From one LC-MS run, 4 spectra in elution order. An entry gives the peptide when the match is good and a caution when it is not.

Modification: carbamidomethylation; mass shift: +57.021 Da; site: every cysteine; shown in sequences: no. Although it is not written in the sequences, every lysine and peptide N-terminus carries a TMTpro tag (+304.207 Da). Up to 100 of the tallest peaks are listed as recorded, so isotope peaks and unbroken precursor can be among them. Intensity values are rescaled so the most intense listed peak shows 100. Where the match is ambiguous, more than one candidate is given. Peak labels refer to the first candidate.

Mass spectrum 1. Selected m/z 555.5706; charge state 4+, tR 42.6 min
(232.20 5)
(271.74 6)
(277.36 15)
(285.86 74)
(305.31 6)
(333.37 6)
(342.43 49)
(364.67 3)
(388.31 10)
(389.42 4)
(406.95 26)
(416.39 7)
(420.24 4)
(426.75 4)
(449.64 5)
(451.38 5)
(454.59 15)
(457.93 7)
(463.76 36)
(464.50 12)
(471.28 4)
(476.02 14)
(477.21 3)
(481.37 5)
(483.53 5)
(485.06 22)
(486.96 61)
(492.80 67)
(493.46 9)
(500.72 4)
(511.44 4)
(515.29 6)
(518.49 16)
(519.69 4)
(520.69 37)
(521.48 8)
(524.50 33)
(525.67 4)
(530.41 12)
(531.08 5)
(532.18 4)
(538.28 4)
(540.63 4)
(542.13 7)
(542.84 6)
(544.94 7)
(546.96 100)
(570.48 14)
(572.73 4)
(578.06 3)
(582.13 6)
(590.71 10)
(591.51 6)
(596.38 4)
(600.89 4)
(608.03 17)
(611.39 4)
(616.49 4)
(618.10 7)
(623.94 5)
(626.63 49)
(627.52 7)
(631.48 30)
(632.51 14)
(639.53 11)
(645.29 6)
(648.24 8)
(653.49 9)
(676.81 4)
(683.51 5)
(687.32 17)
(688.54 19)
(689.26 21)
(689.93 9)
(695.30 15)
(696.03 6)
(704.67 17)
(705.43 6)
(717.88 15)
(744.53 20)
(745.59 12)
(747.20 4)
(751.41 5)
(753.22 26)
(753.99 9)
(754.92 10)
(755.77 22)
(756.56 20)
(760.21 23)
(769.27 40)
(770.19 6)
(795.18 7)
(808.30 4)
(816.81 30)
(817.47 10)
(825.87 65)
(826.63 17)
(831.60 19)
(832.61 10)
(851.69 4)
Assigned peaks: none made
Best match: no peptide assigned

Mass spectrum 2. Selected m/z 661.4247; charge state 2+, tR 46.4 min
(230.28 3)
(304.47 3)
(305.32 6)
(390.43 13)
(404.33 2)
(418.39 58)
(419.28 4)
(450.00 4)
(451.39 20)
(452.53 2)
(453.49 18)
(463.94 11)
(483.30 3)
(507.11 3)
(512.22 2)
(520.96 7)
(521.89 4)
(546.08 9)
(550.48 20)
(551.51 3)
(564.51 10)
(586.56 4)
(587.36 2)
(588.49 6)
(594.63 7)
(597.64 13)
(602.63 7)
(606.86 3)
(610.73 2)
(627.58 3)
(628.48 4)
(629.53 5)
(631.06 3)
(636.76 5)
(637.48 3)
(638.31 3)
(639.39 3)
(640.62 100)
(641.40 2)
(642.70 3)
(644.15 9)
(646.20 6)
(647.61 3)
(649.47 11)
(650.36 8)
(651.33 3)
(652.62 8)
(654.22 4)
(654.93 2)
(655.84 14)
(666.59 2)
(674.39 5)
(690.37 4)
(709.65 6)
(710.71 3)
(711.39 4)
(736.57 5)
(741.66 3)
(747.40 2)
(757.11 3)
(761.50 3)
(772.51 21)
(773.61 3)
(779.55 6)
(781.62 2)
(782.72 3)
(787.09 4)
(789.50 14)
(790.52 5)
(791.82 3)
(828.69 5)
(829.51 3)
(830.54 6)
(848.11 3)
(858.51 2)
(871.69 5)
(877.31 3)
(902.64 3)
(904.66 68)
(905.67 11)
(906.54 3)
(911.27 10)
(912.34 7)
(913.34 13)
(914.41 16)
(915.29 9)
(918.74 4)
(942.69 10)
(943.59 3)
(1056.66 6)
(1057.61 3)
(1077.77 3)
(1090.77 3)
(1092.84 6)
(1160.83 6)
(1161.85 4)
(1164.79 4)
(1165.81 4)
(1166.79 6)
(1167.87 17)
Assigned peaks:
mz,ion
451.39,y1 +K
550.48,y2 +V
736.57,y4 +AD
904.66,y6 +PA
418.39,b1 +L
586.56,b3 +PA
772.51,b5 +AD
871.69,b6 +V
789.50,y5-H2O
390.43,a1
629.53,a4
419.28,b1 13C
452.53,y1 13C
551.51,y2 13C
773.61,b5 13C
905.67,y6 13C
Best match: LPAADVK - toss-up

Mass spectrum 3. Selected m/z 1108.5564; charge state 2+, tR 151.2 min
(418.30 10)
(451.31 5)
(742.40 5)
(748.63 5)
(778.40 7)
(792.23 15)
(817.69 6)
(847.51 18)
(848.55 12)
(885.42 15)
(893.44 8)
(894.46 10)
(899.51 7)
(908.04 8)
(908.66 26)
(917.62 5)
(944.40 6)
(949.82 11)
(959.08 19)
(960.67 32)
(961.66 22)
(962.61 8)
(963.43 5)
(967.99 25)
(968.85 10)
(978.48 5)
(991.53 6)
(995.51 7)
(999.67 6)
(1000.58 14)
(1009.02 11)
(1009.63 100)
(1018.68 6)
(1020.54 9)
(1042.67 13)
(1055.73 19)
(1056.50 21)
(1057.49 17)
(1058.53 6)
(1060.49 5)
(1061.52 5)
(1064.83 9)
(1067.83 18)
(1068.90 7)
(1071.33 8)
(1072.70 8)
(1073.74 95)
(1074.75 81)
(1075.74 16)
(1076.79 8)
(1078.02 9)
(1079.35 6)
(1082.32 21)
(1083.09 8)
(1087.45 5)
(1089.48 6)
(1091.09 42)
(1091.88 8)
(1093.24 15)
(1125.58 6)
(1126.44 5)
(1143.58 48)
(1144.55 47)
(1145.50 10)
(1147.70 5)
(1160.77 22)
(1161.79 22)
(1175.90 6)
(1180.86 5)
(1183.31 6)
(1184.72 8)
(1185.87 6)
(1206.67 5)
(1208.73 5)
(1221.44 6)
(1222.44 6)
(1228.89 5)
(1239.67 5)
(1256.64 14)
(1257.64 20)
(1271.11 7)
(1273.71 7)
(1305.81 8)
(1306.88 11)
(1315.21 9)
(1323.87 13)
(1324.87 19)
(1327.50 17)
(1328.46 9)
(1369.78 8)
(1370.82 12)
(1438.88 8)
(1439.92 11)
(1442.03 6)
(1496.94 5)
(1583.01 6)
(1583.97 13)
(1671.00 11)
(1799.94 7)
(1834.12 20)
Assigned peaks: none made
Best match: no reliable match

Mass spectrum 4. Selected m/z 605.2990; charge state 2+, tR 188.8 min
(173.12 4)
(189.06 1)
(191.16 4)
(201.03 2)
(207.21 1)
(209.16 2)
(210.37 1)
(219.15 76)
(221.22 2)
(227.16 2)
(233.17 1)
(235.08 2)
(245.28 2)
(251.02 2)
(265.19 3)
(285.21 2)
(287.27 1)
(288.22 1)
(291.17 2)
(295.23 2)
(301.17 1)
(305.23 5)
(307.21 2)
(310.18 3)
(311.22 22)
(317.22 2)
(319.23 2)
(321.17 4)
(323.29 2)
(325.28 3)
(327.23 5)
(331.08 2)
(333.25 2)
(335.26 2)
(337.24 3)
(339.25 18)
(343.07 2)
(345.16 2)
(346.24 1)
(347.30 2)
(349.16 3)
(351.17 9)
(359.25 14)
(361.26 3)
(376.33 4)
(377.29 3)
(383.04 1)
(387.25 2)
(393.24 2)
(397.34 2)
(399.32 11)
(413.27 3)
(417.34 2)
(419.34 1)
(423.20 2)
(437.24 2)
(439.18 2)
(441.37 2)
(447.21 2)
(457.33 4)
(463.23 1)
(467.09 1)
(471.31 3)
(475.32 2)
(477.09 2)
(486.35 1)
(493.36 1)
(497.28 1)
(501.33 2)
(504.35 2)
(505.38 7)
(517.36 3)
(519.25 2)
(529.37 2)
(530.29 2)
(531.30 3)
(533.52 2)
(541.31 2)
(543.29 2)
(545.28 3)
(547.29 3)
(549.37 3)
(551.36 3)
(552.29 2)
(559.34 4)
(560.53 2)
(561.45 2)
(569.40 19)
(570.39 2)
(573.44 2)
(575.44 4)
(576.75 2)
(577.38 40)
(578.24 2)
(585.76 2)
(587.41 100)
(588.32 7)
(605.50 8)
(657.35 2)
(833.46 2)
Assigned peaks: none made
Best match: not identified

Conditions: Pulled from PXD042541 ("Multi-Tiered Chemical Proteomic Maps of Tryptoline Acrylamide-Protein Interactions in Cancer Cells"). Origin (species): Homo sapiens. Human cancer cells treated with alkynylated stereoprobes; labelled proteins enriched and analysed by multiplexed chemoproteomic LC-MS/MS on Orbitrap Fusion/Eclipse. Experimental condition: strain: Ramos; material: cells. Enzyme: trypsin. The spectra were recorded with CID fragmentation. The fragment scans are low resolution (about ±0.5 m/z).